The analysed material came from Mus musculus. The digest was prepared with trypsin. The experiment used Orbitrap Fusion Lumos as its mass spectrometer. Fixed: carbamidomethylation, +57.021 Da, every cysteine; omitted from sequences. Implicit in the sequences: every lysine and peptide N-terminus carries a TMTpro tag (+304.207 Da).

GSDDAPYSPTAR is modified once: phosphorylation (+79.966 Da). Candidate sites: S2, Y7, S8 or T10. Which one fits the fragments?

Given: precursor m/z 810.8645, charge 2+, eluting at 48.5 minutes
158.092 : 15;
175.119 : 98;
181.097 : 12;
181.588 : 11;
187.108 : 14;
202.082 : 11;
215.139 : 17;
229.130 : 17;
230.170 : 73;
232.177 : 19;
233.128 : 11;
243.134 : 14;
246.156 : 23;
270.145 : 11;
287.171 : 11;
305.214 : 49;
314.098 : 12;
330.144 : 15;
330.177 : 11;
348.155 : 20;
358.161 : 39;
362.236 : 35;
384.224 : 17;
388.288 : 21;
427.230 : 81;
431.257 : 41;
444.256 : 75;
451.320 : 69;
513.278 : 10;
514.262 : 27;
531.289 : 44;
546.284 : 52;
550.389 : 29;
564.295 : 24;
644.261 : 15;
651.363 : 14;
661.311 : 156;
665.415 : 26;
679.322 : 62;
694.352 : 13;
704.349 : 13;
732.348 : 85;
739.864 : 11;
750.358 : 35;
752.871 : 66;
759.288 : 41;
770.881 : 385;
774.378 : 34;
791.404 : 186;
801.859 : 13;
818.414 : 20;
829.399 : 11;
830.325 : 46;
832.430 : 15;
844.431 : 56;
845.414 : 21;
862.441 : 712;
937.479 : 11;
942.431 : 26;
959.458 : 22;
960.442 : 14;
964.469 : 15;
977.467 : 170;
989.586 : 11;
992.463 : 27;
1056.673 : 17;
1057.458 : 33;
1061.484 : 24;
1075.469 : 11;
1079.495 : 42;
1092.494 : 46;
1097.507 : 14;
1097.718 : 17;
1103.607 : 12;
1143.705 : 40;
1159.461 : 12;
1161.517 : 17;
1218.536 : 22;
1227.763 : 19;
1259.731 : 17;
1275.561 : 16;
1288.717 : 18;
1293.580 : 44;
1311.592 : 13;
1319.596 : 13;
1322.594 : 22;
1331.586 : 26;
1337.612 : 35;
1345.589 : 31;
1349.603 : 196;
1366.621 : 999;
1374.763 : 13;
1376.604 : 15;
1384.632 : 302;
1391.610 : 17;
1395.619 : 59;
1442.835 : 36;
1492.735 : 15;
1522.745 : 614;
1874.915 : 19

There is a fit between y7 at 791.404, y8 at 862.441 and y9 at 977.467 and S2, and none between y7 at 791.404, y8 at 862.441 and y9 at 977.467 and Y7. Checked against y7 at 791.404, y8 at 862.441 and y9 at 977.467: S2 fits, no fit for S8. Putting the modification on S2 matches y7 at 791.404, y8 at 862.441 and y9 at 977.467; putting it on T10 does not. S2 bears the modification, and the peptide is GS[Phospho]DDAPYSPTAR.

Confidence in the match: very strong, 99%
Ions assigned: {"y1-NH3": 158.092, "y1": 175.119, "y2-NH3": 229.130, "y2": 246.156, "int PTA": 270.145, "cleaved tag": 305.214, "int PYS-H2O": 330.144, "y3-NH3": 330.177, "int PYS": 348.155, "b1": 362.236, "y4-NH3": 427.230, "b2-H3PO4": 431.257, "y4": 444.256, "y5-H2O": 513.278, "y5-NH3": 514.262, "y5": 531.289, "b3-H3PO4": 546.284, "b3": 644.261, "b4-H3PO4": 661.311, "y6": 694.352, "b5-H3PO4": 732.348, "b4": 759.288, "y7-NH3": 774.378, "y7": 791.404, "precursor-H2O 2+": 801.859, "b6-H3PO4": 829.399, "b5": 830.325, "y8-H2O": 844.431, "y8-NH3": 845.414, "y8": 862.441, "y9-H2O": 959.458, "y9-NH3": 960.442, "y9": 977.467, "b7-H3PO4": 992.463, "y10-NH3": 1075.469, "b8-H3PO4": 1079.495, "y10": 1092.494, "b8-H2O": 1159.461, "y11-H3PO4": 1161.517}